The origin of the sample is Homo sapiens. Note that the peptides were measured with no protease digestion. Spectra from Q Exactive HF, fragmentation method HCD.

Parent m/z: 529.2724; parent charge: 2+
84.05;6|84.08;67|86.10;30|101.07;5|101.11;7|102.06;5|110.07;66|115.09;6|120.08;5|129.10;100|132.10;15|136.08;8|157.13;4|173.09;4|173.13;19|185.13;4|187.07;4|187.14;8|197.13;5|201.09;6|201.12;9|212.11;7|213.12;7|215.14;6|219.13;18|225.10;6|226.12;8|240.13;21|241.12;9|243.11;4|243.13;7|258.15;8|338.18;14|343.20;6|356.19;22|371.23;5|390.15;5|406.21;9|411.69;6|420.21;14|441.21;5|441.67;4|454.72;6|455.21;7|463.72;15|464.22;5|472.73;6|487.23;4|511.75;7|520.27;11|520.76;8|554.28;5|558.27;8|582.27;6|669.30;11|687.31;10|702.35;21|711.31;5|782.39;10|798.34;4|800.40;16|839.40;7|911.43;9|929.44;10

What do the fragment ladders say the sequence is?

The uncharged mass of the precursor at m/z 529.2724 (2+) is 1056.530 Da.

Stepping through the y ions from the C-terminus, beginning from water plus a proton (19.018):
y1 132.10: +113.08 = L/I
y2 219.13: +87.03 = S
y3 356.19: +137.06 = H
y4 487.23: +131.04 = M
y5 558.27: +71.04 = A
y6 687.31: +129.04 = E
y7 800.40: +113.09 = L/I
y8 929.44: +129.04 = E
Difference between MH+ and the last y ion: 128.10 = K

From the N-terminus, the b series, with one proton (1.007) as its origin:
b2 258.15: +257.14 = tentatively E + K, or R + T, order unknown
b3 371.23: +113.08 = L/I
b ion 702.35: +331.12 = an unread stretch
b ion 839.40: +137.05 = H
Gap from the last b ion to MH+ - H2O: 200.13 = tentatively L/I + S, or T + V, order unknown

Peptide: KEIEAMHSL | calculated mass: 1056.527 Da. The masses do not tell L from I, so that choice is not read from the ladders.

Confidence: confident, 99%
Peaks accounted for: 132.10 -> y1, 219.13 -> y2, 356.19 -> y3, 487.23 -> y4, 558.27 -> y5, 687.31 -> y6, 800.40 -> y7, 929.44 -> y8, 258.15 -> b2, 371.23 -> b3, 702.35 -> b6, 839.40 -> b7, 420.21 -> b7++, 463.72 -> b8++, 201.12 -> y2-H2O, 338.18 -> y3-H2O, 669.30 -> y6-H2O, 782.39 -> y7-H2O, 911.43 -> y8-H2O, 240.13 -> b2-H2O, 241.12 -> b2-NH3, 554.28 -> b5-NH3, 411.69 -> b7-NH3++, 454.72 -> b8-H2O++, 455.21 -> b8-NH3++, 101.11 -> a1, 520.27 -> precursor-H2O++, 520.76 -> precursor-NH3++, 173.09 -> internal EA-CO, 201.09 -> internal EA, 215.14 -> internal EI-CO, 225.10 -> internal HS, 243.13 -> internal EI, 84.05 -> imm(E-H2O), 84.08 -> imm(K-NH3), 86.10 -> imm(L/I), 102.06 -> imm(E), 110.07 -> imm(H)